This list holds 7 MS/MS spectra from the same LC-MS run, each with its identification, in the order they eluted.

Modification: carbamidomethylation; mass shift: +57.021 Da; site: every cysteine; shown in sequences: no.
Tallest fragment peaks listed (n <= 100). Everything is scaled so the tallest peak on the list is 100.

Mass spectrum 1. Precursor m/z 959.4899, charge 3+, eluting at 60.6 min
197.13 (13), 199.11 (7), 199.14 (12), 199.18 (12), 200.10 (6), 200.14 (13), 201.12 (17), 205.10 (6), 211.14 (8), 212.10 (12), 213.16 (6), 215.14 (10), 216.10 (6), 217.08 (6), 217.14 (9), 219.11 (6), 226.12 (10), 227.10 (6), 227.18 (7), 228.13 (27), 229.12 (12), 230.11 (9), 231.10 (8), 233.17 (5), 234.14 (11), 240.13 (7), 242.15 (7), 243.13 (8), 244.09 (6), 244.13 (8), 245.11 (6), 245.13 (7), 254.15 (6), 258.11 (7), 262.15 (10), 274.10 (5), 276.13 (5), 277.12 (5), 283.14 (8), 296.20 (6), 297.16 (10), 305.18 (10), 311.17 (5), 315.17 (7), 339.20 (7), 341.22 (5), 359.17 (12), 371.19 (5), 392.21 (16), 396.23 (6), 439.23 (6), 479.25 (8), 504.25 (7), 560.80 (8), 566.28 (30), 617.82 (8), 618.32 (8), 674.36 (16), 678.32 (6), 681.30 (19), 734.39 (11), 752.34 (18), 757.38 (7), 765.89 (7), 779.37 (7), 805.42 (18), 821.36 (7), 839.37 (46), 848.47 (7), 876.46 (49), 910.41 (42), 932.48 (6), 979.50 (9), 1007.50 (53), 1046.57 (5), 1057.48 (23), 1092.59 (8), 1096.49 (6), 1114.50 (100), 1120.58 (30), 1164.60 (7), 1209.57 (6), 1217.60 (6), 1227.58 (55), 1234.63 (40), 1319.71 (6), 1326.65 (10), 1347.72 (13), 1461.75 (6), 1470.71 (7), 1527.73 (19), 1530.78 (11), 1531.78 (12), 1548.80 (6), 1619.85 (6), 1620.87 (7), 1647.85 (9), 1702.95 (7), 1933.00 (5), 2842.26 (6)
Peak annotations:
y2+ +SK 234.14
y3+ +A 305.18
y4+ +S 392.21
y5+ +S 479.25
y6+ +S 566.28
y7+ +D 681.30
y8+ +A 752.34
y9+ +S 839.37
y10+ +A 910.41
y11+ +F 1057.48
y12+ +G 1114.50
y13+ +L 1227.58
y14+ +V 1326.65
y16+ +GS 1470.71
y17+ +G 1527.73
b6+ 734.39
b7+ +A 805.42
b8+ +A 876.46
b9+ +M 1007.50
b9++ 504.25
b10+ +L 1120.58
b10++ 560.80
b11+ +N 1234.63
b11++ 617.82
b12+ +L 1347.72
b12++ 674.36
b14+ +GG 1461.75
b16+ +SV 1647.85
y9-H2O+ 821.36
y12-H2O+ 1096.49
y13-H2O+ 1209.57
b11-NH3+ 1217.60
b15-H2O+ 1530.78
b15-H2O++ 765.89
a8+ 848.47
a9+ 979.50
a10+ 1092.59
a12+ 1319.71
a16+ 1619.85
int. LN-CO 200.14
int. LS 201.12
int. GF 205.10
int. ASA-H2O 212.10
int. VL 213.16
int. ML-CO 217.14
int. FA 219.11
int. GSV-H2O 226.12
int. LN 228.13
int. ASA 230.11
int. GSV 244.13
int. ML 245.13
int. SAD 274.10
int. GFA 276.13
int. FE 277.12
int. LGGS 315.17
int. LNL 341.22
int. MLN 359.17
b11++ 13C 618.32
b15-H2O+ 13C 1531.78
a16+ 13C 1620.87
Candidate sequences:
1. TRLSFEAAMLNLGGSVLGFASADSSSASK isolated at M+2 (confident, 98%)
Elemental formula: C123H200N34O43S
Theoretical neutral mass: 2873.4229 Da
Bonds covered: 22 of 28
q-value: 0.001
Protein match: Aspartate carbamoyltransferase (pyrB, A0AAQ2UB41)
Species: Roseburia intestinalis
Neutral mass: 2875.448 Da (M+2 peak)

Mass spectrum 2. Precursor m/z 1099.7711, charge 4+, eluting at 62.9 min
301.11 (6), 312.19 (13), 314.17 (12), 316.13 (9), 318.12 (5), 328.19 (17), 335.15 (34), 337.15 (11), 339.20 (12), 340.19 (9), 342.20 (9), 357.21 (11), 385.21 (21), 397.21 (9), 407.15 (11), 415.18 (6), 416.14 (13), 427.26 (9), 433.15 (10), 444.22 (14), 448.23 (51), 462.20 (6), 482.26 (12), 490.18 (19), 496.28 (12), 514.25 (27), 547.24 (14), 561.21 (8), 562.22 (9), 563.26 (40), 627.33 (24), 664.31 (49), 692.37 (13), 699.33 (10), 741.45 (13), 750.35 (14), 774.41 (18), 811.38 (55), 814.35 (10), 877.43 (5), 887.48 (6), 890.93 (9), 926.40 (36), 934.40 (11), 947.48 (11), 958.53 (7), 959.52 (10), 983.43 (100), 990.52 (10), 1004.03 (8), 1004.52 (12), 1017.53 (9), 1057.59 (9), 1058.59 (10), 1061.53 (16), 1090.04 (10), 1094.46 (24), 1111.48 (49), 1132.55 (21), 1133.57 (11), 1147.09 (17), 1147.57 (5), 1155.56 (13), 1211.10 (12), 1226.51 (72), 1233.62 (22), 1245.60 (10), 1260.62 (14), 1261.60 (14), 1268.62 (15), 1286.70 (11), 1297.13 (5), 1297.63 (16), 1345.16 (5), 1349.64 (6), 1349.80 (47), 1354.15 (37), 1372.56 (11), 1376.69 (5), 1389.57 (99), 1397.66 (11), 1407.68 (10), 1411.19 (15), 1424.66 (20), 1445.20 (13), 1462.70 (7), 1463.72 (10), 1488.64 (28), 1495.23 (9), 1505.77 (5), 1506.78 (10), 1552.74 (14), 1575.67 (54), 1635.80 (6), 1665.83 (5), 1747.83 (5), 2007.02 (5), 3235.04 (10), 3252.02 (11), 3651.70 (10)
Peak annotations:
y2+ +CR 335.15
y3+ +L 448.23
y4+ +D 563.26
y5+ +T 664.31
y6+ +F 811.38
y7+ +D 926.40
y8+ +G 983.43
y9+ +Q 1111.48
y10+ +D 1226.51
y11+ +Y 1389.57
y12+ +V 1488.64
y13+ +S 1575.67
b4+ 385.21
b5+ +E 514.25
b6+ +L 627.33
b7+ +F 774.41
b9+ +KD 1017.53
b10+ +D 1132.55
b11+ +E 1261.60
b12+ +Y 1424.66
b13+ +K 1552.74
b14+ +L 1665.83
b15++ +D 890.93
b16++ +L 947.48
b17+ +I 2007.02
b17++ 1004.03
b18++ +D 1061.53
b19++ +G 1090.04
b21++ +LE 1211.10
b22++ +D 1268.62
b23++ +G 1297.13
b24++ +N 1354.15
y2-NH3+ 318.12
y9-NH3+ 1094.46
y9-H2O++ 547.24
b24-H2O++ 1345.16
b26-H2O++ 1445.20
b27-NH3++ 1495.23
a4+ 357.21
int. DQG 301.11
int. EAL 314.17
int. LDL 342.20
int. YDQ 407.15
int. DGLE 415.18
int. EDGN 416.14
int. ALEL 427.26
b23++ 13C 1297.63
Candidate sequences:
1. AEALELFKDDEYKLDLIDGLEDGNISVYDQGDFTDLCR isolated at M+1 (probable, 95%)
Elemental formula: C192H292N46O70S
Theoretical neutral mass: 4394.0424 Da
Bonds covered: 31 of 37
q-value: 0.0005
Protein match: Threonine--tRNA ligase (thrS, C7G5W0)
Species: Roseburia intestinalis
Neutral mass: 4395.055 Da (M+1 peak)

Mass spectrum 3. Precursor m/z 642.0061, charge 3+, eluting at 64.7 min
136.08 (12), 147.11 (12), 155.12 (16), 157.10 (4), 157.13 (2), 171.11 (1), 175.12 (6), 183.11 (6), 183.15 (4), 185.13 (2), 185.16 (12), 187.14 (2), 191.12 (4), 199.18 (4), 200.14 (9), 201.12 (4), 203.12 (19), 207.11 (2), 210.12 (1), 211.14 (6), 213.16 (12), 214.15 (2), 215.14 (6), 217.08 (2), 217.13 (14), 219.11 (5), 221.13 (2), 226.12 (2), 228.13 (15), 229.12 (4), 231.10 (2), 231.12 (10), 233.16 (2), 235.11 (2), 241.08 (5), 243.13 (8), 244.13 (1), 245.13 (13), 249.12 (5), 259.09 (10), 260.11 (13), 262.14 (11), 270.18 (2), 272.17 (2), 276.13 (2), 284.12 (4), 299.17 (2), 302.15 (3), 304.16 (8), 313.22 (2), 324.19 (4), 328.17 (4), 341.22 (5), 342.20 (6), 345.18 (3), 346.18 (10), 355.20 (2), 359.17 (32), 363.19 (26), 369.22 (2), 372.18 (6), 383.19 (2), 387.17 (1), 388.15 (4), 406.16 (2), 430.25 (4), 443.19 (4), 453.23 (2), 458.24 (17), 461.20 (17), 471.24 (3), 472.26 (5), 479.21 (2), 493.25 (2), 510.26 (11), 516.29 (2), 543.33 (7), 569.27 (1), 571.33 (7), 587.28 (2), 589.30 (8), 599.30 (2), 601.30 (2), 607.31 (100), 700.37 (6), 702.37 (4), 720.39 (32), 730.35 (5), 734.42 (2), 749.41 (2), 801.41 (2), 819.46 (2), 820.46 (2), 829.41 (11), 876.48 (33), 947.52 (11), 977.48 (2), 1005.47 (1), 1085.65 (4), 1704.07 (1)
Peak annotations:
y1+ +K 147.11
y2+ +D 262.14
y3+ +T 363.19
y4+ +F 510.26
y5+ +P 607.31
y5++ 304.16
y6+ +L 720.39
y7+ +V 819.46
y8+ +G 876.48
y9+ +A 947.52
b2+ +VM 231.12
b3+ +Q 359.17
b4+ +V 458.24
b5+ +I 571.33
b6+ +E 700.37
b7+ +E 829.41
y2-H2O+ 244.13
y3-H2O+ 345.18
y5-H2O+ 589.30
a2+ 203.12
a4+ 430.25
a5+ 543.33
a7+ 801.41
int. GV 157.10
int. LP-CO 183.15
int. VI-CO 185.16
int. FA-CO 191.12
int. QV-CO 200.14
int. LP 211.14
int. VI 213.16
int. IE-CO 215.14
int. TD 217.08
int. PF-CO 217.13
int. FA 219.11
int. FT-CO 221.13
int. QV 228.13
int. EE-CO 231.10
int. EE-H2O 241.08
int. IE 243.13
int. PF 245.13
int. FT 249.12
int. EE 259.09
int. MQ 260.11
int. GVL 270.18
int. FAG 276.13
int. VIE-H2O 324.19
int. PFT-H2O 328.17
int. QVI 341.22
int. VIE 342.20
int. PFT 346.18
int. IEE 372.18
int. EEF-H2O 388.15
int. EEF 406.16
int. PFTD 461.20
int. VIEE 471.24
int. MQVI 472.26
y7+ 13C 820.46
Candidate sequences:
1. VMQVIEEFAGVLPFTDK isolated at M+1 (confident, 99%)
Elemental formula: C89H139N19O26S
Theoretical neutral mass: 1921.9859 Da
Bonds covered: 15 of 16
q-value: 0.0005
Protein match: Conserved virulence factor B (cvfB, C7G5B4)
Species: Roseburia intestinalis
Neutral mass: 1922.996 Da (M+1 peak)

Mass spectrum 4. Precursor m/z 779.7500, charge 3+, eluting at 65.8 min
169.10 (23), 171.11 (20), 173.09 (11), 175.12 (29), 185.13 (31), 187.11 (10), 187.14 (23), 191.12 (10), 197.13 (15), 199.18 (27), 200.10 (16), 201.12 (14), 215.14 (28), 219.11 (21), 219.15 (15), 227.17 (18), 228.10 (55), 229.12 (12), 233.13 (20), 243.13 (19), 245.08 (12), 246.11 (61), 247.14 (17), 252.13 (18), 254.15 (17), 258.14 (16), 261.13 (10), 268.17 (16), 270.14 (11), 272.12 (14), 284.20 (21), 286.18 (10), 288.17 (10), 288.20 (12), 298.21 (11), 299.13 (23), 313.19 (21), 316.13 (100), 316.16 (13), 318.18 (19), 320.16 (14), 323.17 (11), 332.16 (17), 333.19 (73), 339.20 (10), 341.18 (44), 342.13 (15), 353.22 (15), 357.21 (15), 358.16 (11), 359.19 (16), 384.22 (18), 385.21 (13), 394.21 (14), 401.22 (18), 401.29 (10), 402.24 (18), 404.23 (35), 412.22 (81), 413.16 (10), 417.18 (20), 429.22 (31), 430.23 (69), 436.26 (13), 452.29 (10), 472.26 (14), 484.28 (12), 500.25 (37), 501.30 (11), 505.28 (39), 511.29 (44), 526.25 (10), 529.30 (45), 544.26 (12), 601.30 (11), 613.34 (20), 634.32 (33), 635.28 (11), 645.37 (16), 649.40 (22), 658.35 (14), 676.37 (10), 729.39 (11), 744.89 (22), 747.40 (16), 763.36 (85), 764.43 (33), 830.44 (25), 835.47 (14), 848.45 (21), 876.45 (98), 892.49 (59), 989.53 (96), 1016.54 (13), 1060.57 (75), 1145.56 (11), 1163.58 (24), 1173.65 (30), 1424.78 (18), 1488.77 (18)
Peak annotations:
y2+ +WK 333.19
y3+ +A 404.23
y4+ +T 505.28
y5+ +E 634.32
y6+ +E 763.36
y7+ +I 876.45
y8+ +L 989.53
y9+ +A 1060.57
y10+ +I 1173.65
y13+ +PAM(+15.99) 1488.77
y13++ 744.89
b3+ +SGT 246.11
b4+ +L 359.19
b5+ +A 430.23
b6+ +V 529.30
b7+ +F 676.37
b8+ +A 747.40
b9+ +T 848.45
b11+ +PA 1016.54
b12+ +M(+15.99) 1163.58
y2-NH3+ 316.16
y13-CH4SO+ 1424.78
b3-H2O+ 228.10
b4-H2O+ 341.18
b5-H2O+ 412.22
b6-H2O+ 511.29
b7-H2O+ 658.35
b8-H2O+ 729.39
b9-H2O+ 830.44
b12-H2O+ 1145.56
a5+ 402.24
a6+ 501.30
int. PA 169.10
int. AV 171.11
int. AT 173.09
int. LA 185.13
int. TL-CO 187.14
int. FA-CO 191.12
int. TL-H2O 197.13
int. LI-CO 199.18
int. TL 215.14
int. FA 219.11
int. VF-CO 219.15
int. LI 227.17
int. M(+15.99)I-CO 233.13
int. IE 243.13
int. VF 247.14
int. ATP-H2O 252.13
int. M(+15.99)I 261.13
int. TLA-H2O 268.17
int. ATP 270.14
int. LAV 284.20
int. TLA 286.18
int. IAL 298.21
int. PAM(+15.99) 316.13
int. AVF 318.18
int. FAT 320.16
int. AM(+15.99)I 332.16
int. TPAM(+15.99) 417.18
int. PAM(+15.99)I 429.22
int. PAM(+15.99)IA 500.25
int. PAM(+15.99)IAL 613.34
Candidate sequences:
1. SGTLAVFATPAM(+15.99)IALIEETAWK isolated at M+1 (confident, 99%)
Elemental formula: C107H170N24O32S
Theoretical neutral mass: 2335.2134 Da
Bonds covered: 17 of 21
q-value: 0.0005
Protein match: Fluoroacetyl-CoA thioesterase (flK, C7GFP3)
Species: Roseburia intestinalis
Neutral mass: 2336.228 Da (M+1 peak)

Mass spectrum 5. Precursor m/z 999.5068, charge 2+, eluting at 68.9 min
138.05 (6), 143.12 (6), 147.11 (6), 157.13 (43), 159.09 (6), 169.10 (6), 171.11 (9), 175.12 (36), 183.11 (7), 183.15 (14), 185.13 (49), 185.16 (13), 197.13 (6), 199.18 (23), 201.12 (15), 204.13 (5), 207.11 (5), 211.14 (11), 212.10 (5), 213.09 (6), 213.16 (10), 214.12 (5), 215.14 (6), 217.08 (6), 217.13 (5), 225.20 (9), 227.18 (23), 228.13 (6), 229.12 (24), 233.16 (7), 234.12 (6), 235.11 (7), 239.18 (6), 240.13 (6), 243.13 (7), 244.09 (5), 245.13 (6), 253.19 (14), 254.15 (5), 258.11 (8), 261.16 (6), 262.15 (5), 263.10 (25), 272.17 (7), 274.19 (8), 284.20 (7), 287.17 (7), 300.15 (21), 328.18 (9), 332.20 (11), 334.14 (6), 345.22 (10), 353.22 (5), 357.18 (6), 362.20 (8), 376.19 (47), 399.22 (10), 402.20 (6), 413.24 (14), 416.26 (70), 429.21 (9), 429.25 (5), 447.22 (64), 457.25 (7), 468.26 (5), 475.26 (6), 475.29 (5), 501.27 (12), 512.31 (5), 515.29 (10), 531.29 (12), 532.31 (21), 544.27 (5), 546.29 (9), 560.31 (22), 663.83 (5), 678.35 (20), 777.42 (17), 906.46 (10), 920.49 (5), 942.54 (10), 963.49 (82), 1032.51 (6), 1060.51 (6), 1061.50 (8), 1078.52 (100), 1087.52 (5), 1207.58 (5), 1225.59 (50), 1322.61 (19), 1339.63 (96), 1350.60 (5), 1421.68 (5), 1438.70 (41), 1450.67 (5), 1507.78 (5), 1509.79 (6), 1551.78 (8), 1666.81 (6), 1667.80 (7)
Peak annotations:
y1+ +R 175.12
y2+ +V 274.19
y3+ +A 345.22
y4+ +A 416.26
y5+ +D 531.29
y6+ +F 678.35
y7+ +V 777.42
y8+ +E 906.46
y9+ +G 963.49
y10+ +N(+0.98) 1078.52
y11+ +F 1225.59
y12+ +N 1339.63
y13+ +V 1438.70
y14+ +L 1551.78
y15+ +D 1666.81
b2+ +AL 185.13
b3+ +F 332.20
b4+ +D 447.22
b5+ +L 560.31
b8+ +VNF 920.49
y10-H2O+ 1060.51
y10-NH3+ 1061.50
y11-H2O+ 1207.58
y12-NH3+ 1322.61
y13-NH3+ 1421.68
b4-H2O+ 429.21
a2+ 157.13
a5+ 532.31
int. AV-CO 143.12
int. AV 171.11
int. LV-CO 185.16
int. DL-CO 201.12
int. LV 213.16
int. VN 214.12
int. DL 229.12
int. LF-CO 233.16
int. FD-CO 235.11
int. DAA 258.11
int. LF 261.16
int. FD 263.10
int. DLV 328.18
int. FDA 334.14
int. DAAV 357.18
int. LFD 376.19
int. FDLV 475.26
Candidate sequences:
1. ALFDLVNFN(+0.98)GEVFDAAVR (confident, 99%)
Elemental formula: C92H136N22O28
Theoretical neutral mass: 1996.9894 Da
Bonds covered: 16 of 17
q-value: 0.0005
Protein match: Major capsid protein (RIL182_02242, C7GC03)
Species: Roseburia intestinalis
Neutral mass: 1996.999 Da

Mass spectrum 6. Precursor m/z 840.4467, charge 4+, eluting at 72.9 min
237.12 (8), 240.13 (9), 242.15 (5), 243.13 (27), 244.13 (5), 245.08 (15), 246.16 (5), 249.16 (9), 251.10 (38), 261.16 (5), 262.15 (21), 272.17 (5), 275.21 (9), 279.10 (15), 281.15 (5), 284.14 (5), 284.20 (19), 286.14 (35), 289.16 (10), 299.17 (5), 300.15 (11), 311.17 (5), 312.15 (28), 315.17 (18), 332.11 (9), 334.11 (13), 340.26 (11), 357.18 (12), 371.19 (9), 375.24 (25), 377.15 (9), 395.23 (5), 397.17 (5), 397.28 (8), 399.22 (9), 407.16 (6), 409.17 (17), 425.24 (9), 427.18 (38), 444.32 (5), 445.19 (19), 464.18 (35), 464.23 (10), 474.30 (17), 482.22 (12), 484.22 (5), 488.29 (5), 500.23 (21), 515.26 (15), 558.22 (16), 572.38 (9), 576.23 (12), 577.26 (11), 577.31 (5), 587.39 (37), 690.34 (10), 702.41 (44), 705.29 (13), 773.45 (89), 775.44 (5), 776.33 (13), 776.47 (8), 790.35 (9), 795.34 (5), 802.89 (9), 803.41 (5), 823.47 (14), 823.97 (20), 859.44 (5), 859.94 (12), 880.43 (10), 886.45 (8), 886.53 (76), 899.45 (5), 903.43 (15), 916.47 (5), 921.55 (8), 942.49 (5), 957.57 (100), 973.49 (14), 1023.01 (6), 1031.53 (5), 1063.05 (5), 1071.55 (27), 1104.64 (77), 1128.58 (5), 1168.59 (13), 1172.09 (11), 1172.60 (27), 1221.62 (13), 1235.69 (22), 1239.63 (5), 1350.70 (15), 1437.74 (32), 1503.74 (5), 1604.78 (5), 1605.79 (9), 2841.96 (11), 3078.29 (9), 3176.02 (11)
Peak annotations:
y2+ +NR 289.16
y4+ +PE 515.26
y7+ +SGM 790.35
y8+ +L 903.43
y9+ +K 1031.53
y10+ +H 1168.59
y11+ +A 1239.63
y13+ +YT 1503.74
y14+ +T 1604.78
y14++ 802.89
y15++ +L 859.44
y17++ +DI 973.49
y19++ +PV 1071.55
y20++ +N 1128.58
y21++ +S 1172.09
y22++ +V 1221.62
b2+ +DY 279.10
b3+ +Q 407.16
b4+ +G 464.18
b5+ +I 577.26
b6+ +L 690.34
y19-NH3++ 1063.05
a2+ 251.10
y15++ 13C 859.94
y21++ 13C 1172.60
y14+ 13C 1605.79
Candidate sequences:
1. DYQGILLIVSNPVDILTYTAHKLSGMPENR isolated at M+1 (confident, 99%)
Elemental formula: C150H241N39O46S
Theoretical neutral mass: 3356.7439 Da
Bonds covered: 20 of 29
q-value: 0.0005
Neutral mass: 3357.758 Da (M+1 peak)

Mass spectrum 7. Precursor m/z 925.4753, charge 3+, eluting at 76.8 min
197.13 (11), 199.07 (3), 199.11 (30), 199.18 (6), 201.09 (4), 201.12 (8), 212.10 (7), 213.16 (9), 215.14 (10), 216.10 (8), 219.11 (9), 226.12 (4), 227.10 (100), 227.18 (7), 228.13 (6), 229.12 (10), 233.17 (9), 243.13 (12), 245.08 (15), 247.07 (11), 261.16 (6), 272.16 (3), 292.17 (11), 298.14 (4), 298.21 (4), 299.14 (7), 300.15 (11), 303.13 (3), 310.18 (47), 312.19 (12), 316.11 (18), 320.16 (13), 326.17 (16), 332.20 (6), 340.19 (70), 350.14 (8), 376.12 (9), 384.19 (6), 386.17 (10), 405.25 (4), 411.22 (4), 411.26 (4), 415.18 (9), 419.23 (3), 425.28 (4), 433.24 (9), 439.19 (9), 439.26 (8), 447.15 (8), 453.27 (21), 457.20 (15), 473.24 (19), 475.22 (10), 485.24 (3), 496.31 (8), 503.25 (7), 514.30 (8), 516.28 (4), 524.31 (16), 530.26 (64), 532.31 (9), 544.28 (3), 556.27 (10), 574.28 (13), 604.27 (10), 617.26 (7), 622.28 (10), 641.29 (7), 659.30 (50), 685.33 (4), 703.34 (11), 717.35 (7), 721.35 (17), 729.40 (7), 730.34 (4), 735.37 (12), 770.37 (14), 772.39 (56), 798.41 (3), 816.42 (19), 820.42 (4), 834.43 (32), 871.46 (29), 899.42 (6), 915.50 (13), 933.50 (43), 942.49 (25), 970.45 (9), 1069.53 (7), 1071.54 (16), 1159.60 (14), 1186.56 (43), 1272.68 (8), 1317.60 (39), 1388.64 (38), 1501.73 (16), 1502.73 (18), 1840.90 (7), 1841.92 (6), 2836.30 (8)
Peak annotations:
y2+ +YK 310.18
y3+ +Y 473.24
y4+ +G 530.26
y5+ +E 659.30
y6+ +L 772.39
y7+ +V 871.46
y8+ +A 942.49
y9+ +E 1071.54
y10+ +D 1186.56
y11+ +M 1317.60
y12+ +A 1388.64
y13+ +L 1501.73
y16+ +PEI 1840.90
b5+ 503.25
b6+ +A 574.28
b7+ +F 721.35
b8+ +I 834.43
b9+ +V 933.50
b11+ +PE 1159.60
b12+ +I 1272.68
y2-H2O+ 292.17
y5-H2O+ 641.29
b4-H2O+ 384.19
b5-H2O+ 485.24
b6-H2O+ 556.27
b7-H2O+ 703.34
b8-H2O+ 816.42
b9-H2O+ 915.50
int. VP 197.13
int. PE-CO 199.11
int. IL-CO 199.18
int. EA 201.09
int. IV 213.16
int. EI-CO 215.14
int. SQ 216.10
int. AF 219.11
int. PE 227.10
int. IL 227.18
int. FI-CO 233.17
int. EI 243.13
int. DE 245.08
int. MD 247.07
int. FI 261.16
int. ILA 298.21
int. EAV 300.15
int. SSQ 303.13
int. DEA 316.11
int. TAF 320.16
int. VPE 326.17
int. AFI 332.20
int. PEI 340.19
int. EGY 350.14
int. MDE 376.12
int. DEAV 415.18
int. TAFI 433.24
int. IVPE 439.26
int. AMDE 447.15
int. PEIL 453.27
int. PEILA 524.31
y13+ 13C 1502.73
Candidate sequences:
1. VSSQTAFIVPEILAMDEAVLEGYYK isolated at M+1 (confident, 99%)
Elemental formula: C127H197N27O40S
Theoretical neutral mass: 2772.3932 Da
Bonds covered: 18 of 24
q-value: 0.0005
Protein match: Oligopeptidase F (pepF, C7G7P1)
Species: Roseburia intestinalis
Neutral mass: 2773.404 Da (M+1 peak)

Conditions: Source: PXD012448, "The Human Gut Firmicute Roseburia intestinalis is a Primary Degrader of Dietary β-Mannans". Taxon: Roseburia intestinalis L1-82. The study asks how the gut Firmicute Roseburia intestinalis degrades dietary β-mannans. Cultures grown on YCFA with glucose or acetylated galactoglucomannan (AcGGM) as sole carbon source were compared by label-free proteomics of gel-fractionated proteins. Mid-exponential cultures; bead-beating lysis, TCA precipitation, SDS-PAGE cut into five slices, in-gel tryptic digestion, C18 ZipTip desalting; nanoLC-MS/MS on Q Exactive; MaxQuant label-free quantification. Sample details: strain: L1-82; genome: PRJNA30005; medium: YCFA with 0.5% glucose; time: mid-exponential phase. Digestion was done with trypsin. MS instrument: Q Exactive | fragmentation: HCD.